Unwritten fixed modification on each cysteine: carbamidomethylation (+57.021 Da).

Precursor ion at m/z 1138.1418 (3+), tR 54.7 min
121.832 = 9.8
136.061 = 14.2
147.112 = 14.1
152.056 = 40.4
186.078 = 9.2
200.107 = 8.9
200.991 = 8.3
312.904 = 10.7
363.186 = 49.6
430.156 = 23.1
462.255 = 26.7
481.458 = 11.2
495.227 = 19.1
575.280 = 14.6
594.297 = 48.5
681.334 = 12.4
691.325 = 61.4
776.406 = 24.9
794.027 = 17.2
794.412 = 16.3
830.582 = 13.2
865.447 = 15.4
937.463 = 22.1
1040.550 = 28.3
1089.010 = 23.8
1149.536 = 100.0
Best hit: ASAGHAVSIAQDDAGADDWET(ph)DPDFVNDVSEK
Probability: 90%
Modifications: phosphorylation on T21
Formula: C140H207N38O60P
Calculated mass: 3411.4052 Da
Error: -0.5 ppm
Explained intensity: 70%
Backbone bonds with an ion: 11 of 31
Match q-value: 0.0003
Observed mass: 3411.404 Da
Residues the ladder does not order: A1-A6, Q11-D22, P23-D24, F25-V26, N27-D28, S30-E31
Labelled peaks:
147.112  y1
363.186  y3
430.156  int AQDD
462.255  y4
495.227  b6
575.280  y10++
594.297  b7
681.334  b8
691.325  y6
776.406  b9-H2O
794.412  b9
865.447  b10
937.463  y8
1149.536  y10

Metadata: Species of origin: Homo sapiens. Sample conditions: material: cancer cell line. The protease used was trypsin. Tandem mass spectra were obtained on Q Exactive Plus.